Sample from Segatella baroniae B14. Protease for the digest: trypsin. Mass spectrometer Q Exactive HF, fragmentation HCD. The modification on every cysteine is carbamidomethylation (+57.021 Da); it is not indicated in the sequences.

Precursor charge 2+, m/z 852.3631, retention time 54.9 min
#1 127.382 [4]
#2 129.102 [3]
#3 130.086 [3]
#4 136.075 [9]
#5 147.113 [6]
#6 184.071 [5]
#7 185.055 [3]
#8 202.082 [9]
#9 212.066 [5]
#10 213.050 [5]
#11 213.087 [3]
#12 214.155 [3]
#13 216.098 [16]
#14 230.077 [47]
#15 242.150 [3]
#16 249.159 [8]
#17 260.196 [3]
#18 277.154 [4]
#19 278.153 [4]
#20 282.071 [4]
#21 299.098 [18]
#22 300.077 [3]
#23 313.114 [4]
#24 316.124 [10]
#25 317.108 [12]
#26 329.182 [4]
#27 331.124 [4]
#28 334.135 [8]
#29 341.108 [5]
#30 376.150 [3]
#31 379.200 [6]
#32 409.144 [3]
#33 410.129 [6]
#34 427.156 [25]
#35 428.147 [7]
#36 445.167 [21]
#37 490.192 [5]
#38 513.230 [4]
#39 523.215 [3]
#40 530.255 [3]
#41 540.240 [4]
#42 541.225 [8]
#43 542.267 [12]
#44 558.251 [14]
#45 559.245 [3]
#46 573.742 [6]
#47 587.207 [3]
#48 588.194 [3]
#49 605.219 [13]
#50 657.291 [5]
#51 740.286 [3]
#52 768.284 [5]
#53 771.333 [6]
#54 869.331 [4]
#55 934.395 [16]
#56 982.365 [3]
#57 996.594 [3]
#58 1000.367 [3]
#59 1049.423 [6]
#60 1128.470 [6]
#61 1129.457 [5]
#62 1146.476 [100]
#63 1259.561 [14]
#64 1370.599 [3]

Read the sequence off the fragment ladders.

The neutral mass is 1702.712 Da for the 2+ precursor at m/z 852.3631.

Series: y; read from: C-terminus; start: water plus a proton (19.018):
y1 147.113: +128.095 = K
y2 278.153: +131.040 = M
y3 379.200: +101.047 = T
y4 542.267: +163.067 = Y
y5 657.291: +115.024 = D
y6 771.333: +114.042 = N
y7 934.395: +163.062 = Y
y8 1049.423: +115.028 = D
y9 1146.476: +97.053 = P
y10 1259.561: +113.085 = L/I
Whole peptide (MH+) minus the last y ion: 444.16 = a stretch of undetermined residues

b ions read from the N-terminal end; the starting point is a proton (1.007):
b2 230.077: +229.070 = a gap that may be D + N (this step gives no order)
b3 317.108: +87.031 = S
b4 445.167: +128.059 = Q
b5 558.251: +113.084 = L/I

Combined: (229.070 Da)SQLPDYNDYTMK. These steps give only the mass of each gap. Read L as L or I.

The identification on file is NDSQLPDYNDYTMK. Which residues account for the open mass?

ND accounts for the 229.070 gap (calc. 229.070).
Its calculated mass is 1702.714 Da, and the precursor gives 1702.712.

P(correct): 99%
Assigned peaks:
1146.476  y9+
230.077  b2+
427.156  b4-H2O+
445.167  b4+
299.098  b3-H2O+
934.395  y7+
216.098  int SQ
558.251  b5+
1259.561  y10+
605.219  int PDYND
542.267  y4+
317.108  b3+
136.075  imm. Y
202.082  a2+
541.225  b5-NH3+
379.200  y3+
771.333  y6+
1128.470  y9-H2O+
573.742  y9++
147.113  y1+
1049.423  y8+
657.291  y5+
1129.457  y9-NH3+
490.192  int PDYN
213.050  b2-NH3+
768.284  int PDYNDY
212.066  b2-H2O+
278.153  y2+
329.182  int SQL
331.124  int DSQ
313.114  int DSQ-H2O
540.240  b5-H2O+
129.102  y1-H2O+
130.086  y1-NH3+
213.087  int PD
530.255  a5+
214.155  int QL-CO
242.150  int QL
1370.599  y11-NH3+
376.150  int PDY